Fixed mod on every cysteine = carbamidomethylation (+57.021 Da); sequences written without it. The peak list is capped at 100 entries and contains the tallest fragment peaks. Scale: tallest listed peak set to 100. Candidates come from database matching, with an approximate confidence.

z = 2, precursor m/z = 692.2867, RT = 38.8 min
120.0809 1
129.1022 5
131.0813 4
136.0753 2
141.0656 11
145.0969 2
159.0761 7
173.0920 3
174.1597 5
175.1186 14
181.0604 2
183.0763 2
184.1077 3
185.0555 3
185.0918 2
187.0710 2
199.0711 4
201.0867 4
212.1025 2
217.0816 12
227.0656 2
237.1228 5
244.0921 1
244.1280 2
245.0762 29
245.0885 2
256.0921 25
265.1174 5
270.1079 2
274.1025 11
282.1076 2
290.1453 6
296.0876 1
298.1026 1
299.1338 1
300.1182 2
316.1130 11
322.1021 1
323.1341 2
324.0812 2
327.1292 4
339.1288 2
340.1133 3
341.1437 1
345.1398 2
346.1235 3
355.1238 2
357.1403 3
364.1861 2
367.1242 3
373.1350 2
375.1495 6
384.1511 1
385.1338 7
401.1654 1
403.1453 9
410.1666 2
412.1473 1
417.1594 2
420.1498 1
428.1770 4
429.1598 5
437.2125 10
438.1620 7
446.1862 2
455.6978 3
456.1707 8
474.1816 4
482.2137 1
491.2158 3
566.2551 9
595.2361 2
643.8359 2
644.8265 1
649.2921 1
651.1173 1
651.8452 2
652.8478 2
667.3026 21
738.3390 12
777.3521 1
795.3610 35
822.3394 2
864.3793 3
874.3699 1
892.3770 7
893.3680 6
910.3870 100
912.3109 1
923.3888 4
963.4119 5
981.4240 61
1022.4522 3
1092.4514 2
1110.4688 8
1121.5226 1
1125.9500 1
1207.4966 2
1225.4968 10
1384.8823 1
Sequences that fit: {"GTDEAN[Deamidated]GATEFDR": 0.99}
Precursor error: +0.2 ppm; Share of listed intensity explained: 80%; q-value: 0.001; Protein: Large ribosomal subunit protein uL3 (RPL3, Q59LS1); Position in protein: 288-300; Taxon: Candida albicans; Neutral mass: 1382.559 Da
Explained peaks: 120.0809 is Imm-F, 131.0813 is a2, 141.0656 is b2-H2O, 145.0969 is int AT-CO, 159.0761 is b2, 173.0920 is int AT, 175.1186 is y1, 183.0763 is int EA-H2O, 187.0710 is int AN[Deamidated], 199.0711 is int TD-H2O, 201.0867 is int EA, 217.0816 is int TD, 227.0656 is int DE-H2O, 244.0921 is int AN[Deamidated]G, 245.0762 is int DE, 256.0921 is b3-H2O, 274.1025 is b3, 290.1453 is y2, 298.1026 is int DEA-H2O, 316.1130 is int DEA, 345.1398 is int N[Deamidated]GAT, 346.1235 is int TDE, 373.1350 is int EAN[Deamidated]G, 375.1495 is a4, 385.1338 is b4-H2O, 403.1453 is b4, 417.1594 is int TDEA, 437.2125 is y3, 446.1862 is a5, 455.6978 is y8²⁺, 456.1707 is b5-H2O, 474.1816 is b5, 482.2137 is y9-H2O²⁺, 491.2158 is y9²⁺, 566.2551 is y4, 649.2921 is y5-H2O, 667.3026 is y5, 738.3390 is y6, 777.3521 is y7-H2O, 795.3610 is y7, 892.3770 is y8-H2O, 893.3680 is y8-NH3, 910.3870 is y8, 963.4119 is y9-H2O, 981.4240 is y9, 1092.4514 is y10-H2O, 1110.4688 is y10, 1225.4968 is y11

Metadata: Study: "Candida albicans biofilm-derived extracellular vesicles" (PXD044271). Sample source (organism): Candida albicans. Sample conditions: strain: SC5314; material: biofilm-derived extracellular vesicles; medium: RPMI 1640 with HEPES; time: 48 h biofilm growth. Enzyme used for proteolysis: trypsin. Measurements were performed with Q Exactive HF as the instrument.